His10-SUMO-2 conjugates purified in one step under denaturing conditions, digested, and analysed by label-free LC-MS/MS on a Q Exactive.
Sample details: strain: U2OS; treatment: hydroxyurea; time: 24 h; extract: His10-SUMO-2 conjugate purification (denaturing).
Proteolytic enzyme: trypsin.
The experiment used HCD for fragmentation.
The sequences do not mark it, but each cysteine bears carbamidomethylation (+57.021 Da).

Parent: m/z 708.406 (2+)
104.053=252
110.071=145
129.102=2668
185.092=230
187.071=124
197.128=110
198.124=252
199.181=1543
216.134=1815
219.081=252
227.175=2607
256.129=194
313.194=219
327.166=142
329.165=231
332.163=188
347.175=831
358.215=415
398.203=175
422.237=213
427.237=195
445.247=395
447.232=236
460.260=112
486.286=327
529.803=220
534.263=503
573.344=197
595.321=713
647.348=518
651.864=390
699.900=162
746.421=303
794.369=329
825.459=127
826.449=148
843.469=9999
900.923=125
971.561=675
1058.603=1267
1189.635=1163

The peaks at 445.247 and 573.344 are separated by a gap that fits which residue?
The interval measures 128.097 and matches lysine (K), residue mass 128.095.

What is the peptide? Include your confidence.
ILMSKPVLSGGTGR - 99%

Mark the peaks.
104.053 = imm. M, 197.128 = internal PV, 198.124 = internal SK-H2O, 199.181 = a2, 216.134 = internal SK, 219.081 = internal MS, 227.175 = b2, 329.165 = internal MSK-H2O, 332.163 = internal LMS, 347.175 = internal MSK, 358.215 = b3, 422.237 = y9(2+), 427.237 = b4-H2O, 445.247 = b4, 447.232 = y5, 460.260 = internal LMSK, 486.286 = y10(2+), 529.803 = y11(2+), 534.263 = y6, 573.344 = b5, 595.321 = y12(2+), 647.348 = y7, 651.864 = y13(2+), 699.900 = parent-NH3(2+), 746.421 = y8, 825.459 = y9-H2O, 826.449 = y9-NH3, 843.469 = y9, 971.561 = y10, 1058.603 = y11, 1189.635 = y12

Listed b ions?
b2, b3, b4 and b5.

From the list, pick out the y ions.
y5, y6, y7, y8, y9, y10, y11, y12 and y13.